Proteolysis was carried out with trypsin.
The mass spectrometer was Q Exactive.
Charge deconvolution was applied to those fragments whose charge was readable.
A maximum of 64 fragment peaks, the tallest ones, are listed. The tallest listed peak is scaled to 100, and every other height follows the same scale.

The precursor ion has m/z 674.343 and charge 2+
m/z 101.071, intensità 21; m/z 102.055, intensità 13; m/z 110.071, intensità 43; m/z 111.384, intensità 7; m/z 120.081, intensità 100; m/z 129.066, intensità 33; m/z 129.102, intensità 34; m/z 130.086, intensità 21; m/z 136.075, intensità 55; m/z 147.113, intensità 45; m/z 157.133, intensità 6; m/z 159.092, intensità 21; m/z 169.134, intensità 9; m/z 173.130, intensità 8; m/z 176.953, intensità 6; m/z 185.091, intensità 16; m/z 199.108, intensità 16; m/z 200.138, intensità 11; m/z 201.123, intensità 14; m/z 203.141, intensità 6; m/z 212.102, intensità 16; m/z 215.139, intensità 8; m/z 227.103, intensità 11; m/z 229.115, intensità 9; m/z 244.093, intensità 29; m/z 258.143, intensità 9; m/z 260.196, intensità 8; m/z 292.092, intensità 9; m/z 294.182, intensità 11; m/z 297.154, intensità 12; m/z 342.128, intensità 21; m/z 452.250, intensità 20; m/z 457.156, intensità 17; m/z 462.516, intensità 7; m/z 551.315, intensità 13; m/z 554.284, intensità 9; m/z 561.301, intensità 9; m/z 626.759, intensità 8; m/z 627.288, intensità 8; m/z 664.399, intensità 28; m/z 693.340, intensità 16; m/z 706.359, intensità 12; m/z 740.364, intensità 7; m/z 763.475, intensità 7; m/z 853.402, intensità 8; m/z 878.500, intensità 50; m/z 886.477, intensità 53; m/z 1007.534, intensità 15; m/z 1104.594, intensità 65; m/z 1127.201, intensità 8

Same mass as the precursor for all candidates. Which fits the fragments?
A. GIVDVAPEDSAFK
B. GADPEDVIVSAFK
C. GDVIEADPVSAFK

B
Matched b and y ion counts: 3 for A, 11 for B and 4 for C.

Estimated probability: 99%
Ions assigned: {"120.081": "Imm-F", "1104.594": "y10", "878.500": "y8", "147.113": "y1", "129.102": "y1-H2O", "129.066": "b2", "244.093": "b3", "664.399": "y6", "342.128": "int(DPE)", "101.071": "a2", "130.086": "y1-NH3", "452.250": "y4", "457.156": "int(DPED)", "199.108": "int(PE-CO)", "1007.534": "y9", "551.315": "y5", "102.055": "Imm-E", "294.182": "y2", "227.103": "int(PE)", "554.284": "int(PEDVI)", "258.143": "int(VSA)", "763.475": "y7"}